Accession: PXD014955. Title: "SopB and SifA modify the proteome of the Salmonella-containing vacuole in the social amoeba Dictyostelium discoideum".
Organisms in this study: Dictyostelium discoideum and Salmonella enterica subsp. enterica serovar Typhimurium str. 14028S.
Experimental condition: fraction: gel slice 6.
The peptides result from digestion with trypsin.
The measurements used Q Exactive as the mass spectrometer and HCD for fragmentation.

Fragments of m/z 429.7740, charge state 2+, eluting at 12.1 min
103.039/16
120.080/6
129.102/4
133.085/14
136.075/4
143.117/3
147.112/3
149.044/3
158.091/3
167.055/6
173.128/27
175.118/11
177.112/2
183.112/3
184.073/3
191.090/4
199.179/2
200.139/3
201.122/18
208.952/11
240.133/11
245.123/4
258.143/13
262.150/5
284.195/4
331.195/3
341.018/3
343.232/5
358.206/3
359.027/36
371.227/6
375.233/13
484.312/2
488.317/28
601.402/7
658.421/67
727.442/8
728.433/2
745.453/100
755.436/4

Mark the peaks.
175.118: y1; 262.150: y2; 375.233: y3; 488.317: y4; 601.402: y5; 658.421: y6; 745.453: y7; 201.122: b2; 258.143: b3; 371.227: b4; 484.312: b5; 158.091: y1-NH3; 245.123: y2-NH3; 358.206: y3-NH3; 727.442: y7-H2O; 728.433: y7-NH3; 183.112: b2-H2O; 240.133: b3-H2O; 173.128: a2; 343.232: a4; 284.195: internal-GLL

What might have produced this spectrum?
ISGLLLSR
Certainty: firm, 98%